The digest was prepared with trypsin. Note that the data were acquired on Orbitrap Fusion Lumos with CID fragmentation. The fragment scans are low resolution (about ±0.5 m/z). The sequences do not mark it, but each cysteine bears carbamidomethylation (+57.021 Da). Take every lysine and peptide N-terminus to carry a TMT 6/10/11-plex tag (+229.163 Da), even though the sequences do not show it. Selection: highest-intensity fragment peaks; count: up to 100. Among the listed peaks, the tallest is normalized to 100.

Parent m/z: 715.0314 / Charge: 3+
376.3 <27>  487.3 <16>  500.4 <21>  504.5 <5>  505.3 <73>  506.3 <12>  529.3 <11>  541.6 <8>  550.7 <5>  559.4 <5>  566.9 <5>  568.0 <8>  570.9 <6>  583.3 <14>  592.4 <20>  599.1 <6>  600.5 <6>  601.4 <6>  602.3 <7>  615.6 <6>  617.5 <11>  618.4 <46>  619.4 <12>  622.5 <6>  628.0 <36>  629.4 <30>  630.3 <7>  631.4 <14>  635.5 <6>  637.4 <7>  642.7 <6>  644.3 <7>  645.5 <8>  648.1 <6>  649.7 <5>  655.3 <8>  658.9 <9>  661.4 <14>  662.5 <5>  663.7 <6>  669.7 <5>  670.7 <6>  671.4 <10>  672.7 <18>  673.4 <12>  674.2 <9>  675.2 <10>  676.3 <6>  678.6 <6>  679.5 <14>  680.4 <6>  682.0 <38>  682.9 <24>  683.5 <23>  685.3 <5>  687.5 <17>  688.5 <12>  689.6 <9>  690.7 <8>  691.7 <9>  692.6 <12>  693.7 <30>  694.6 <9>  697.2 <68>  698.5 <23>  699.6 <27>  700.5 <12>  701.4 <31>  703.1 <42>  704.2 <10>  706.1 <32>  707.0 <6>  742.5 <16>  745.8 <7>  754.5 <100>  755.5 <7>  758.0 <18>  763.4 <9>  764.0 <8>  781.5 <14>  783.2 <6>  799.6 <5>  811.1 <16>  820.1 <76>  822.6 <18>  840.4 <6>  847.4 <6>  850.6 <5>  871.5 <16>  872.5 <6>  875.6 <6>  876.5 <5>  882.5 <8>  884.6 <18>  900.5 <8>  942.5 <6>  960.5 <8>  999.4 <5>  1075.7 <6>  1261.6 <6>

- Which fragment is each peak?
  376.3 is y(1), 505.3 is y(2), 618.4 is y(3), 781.5 is y(4), 882.5 is y(5), 592.4 is y(8)++, 699.6 is y(10)++, 847.4 is b(6), 960.5 is b(7), 1075.7 is b(8), 566.9 is b(9)++, 1261.6 is b(10), 631.4 is b(10)++, 682.0 is b(11)++, 820.1 is b(13)++, 884.6 is b(14)++, 487.3 is y(2)-H2O, 671.4 is b(4)-H2O, 942.5 is b(7)-H2O, 529.3 is b(8)-H2O++, 754.5 is b(12)-H2O++, 811.1 is b(13)-H2O++, 763.4 is b(12)++ or y(4)-H2O, 506.3 is y(2) iso1, 619.4 is y(3) iso1

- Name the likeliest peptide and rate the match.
  SENEGTLDGETYIEK (prob. 0.99)

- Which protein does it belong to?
  Kinesin-like protein KIF13A (Kif13a, Q9EQW7), residues 1318 to 1332.